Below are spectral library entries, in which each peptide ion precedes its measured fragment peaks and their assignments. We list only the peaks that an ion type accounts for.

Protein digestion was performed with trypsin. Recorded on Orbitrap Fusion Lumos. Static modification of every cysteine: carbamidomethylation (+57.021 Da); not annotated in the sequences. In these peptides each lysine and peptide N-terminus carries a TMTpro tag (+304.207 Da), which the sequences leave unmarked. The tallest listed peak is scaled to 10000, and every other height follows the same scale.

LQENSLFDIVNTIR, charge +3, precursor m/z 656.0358
120.081 2213 (immonium F)
175.119 1094 (y1)
201.123 685 (int SL)
263.103 614 (int FD)
288.203 646 (y2)
305.214 1617 (whole tag)
315.167 635 (int NSL)
376.187 862 (int LFD)
389.252 740 (y3)
390.304 839 (a1)
418.298 5732 (b1)
503.293 3391 (y4)
546.357 5142 (b2)
602.361 5728 (y5)
647.408 574 (a3)
675.400 4570 (b3)
715.446 5215 (y6)
789.442 2517 (b4)
830.472 7603 (y7)
848.483 850 (a5)
858.464 4309 (b5-18)
876.473 4705 (b5)
977.541 10000 (y8)
989.563 857 (b6)
1090.622 1411 (y9)
1177.658 638 (y10)
1251.659 1075 (b8)
Est. probability: 99%

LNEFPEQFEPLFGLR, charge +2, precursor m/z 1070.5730
175.118 1955 (y1)
227.102 669 (int PE)
305.214 3086 (whole tag)
345.223 897 (y3)
355.159 1485 (int PEQ)
390.302 3367 (a1)
415.232 532 (int PLFG)
418.297 7938 (b1)
475.265 927 (y4-17)
492.291 1302 (y4)
502.229 612 (int FPEQ)
528.317 628 (int PLFGL)
532.340 3713 (b2)
631.271 1521 (int PEQFE)
633.387 2668 (a3)
661.383 8819 (b3)
685.401 1037 (y6-17)
702.428 10000 (y6)
780.454 3226 (a4)
808.451 8501 (b4)
831.477 625 (y7)
978.539 1014 (y8)
1034.547 1091 (b6)
1062.067 2371 (precursor-17^2)
1106.597 1601 (y9)
1162.611 829 (b7)
1235.629 542 (y10)
1309.668 479 (b8)
1310.675 668 (b8 M+1)
1315.668 626 (y11-17)
1332.693 6393 (y11)
1438.716 1499 (b9)
1439.722 1607 (b9 M+1)
1479.752 2546 (y12)
1608.803 895 (y13)
1722.840 1230 (y14)
Est. probability: 99%

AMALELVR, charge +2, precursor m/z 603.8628
175.119 5955 (y1)
257.160 1096 (y2-17)
274.187 607 (y2)
305.215 1002 (whole tag)
348.255 679 (a1)
370.243 782 (y3-17)
376.251 2803 (b1)
387.271 4213 (y3)
445.211 604 (int MALE)
507.292 2150 (b2)
516.313 508 (y4)
550.331 449 (a3)
578.328 4790 (b3)
594.857 565 (precursor-18^2)
629.399 687 (y5)
691.413 4033 (b4)
700.433 1002 (y6)
792.459 622 (a5)
820.454 10000 (b5)
831.475 2225 (y7)
933.537 3462 (b6)
Est. probability: 99%

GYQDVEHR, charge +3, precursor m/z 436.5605
110.071 1174 (immonium H)
136.076 3745 (immonium Y)
175.119 2323 (y1)
249.099 641 (int EH-18)
267.108 692 (int EH)
295.150 458 (y2-17)
305.214 1129 (whole tag)
312.178 4424 (y2)
334.241 554 (a1)
362.236 10000 (b1)
383.186 759 (y6-18^2)
383.677 632 (y6-17^2)
423.209 1123 (y3-18)
424.194 310 (y3-17)
441.220 3025 (y3)
497.303 2825 (a2)
525.298 6094 (b2)
540.287 3032 (y4)
638.287 495 (y5-17)
653.360 487 (b3)
655.314 3767 (y5)
751.361 476 (b4-17)
766.348 1505 (y6-17)
768.385 1611 (b4)
783.374 473 (y6)
Est. probability: 99%

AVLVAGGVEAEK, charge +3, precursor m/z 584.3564
201.124 305 (int VE-28)
229.118 622 (int VE)
281.680 353 (y2-18^2)
305.214 767 (whole tag)
348.256 255 (a1)
376.250 1848 (b1)
451.320 6050 (y1)
475.320 3345 (b2)
562.352 890 (y2-18)
580.362 4402 (y2)
588.403 10000 (b3)
633.388 289 (y3-18)
651.399 4678 (y3)
659.475 244 (a4)
687.471 5488 (b4)
758.509 2036 (b5)
762.430 1141 (y4-18)
780.440 3083 (y4)
815.530 1182 (b6)
872.552 5596 (b7)
971.621 304 (b8)
Est. probability: 99%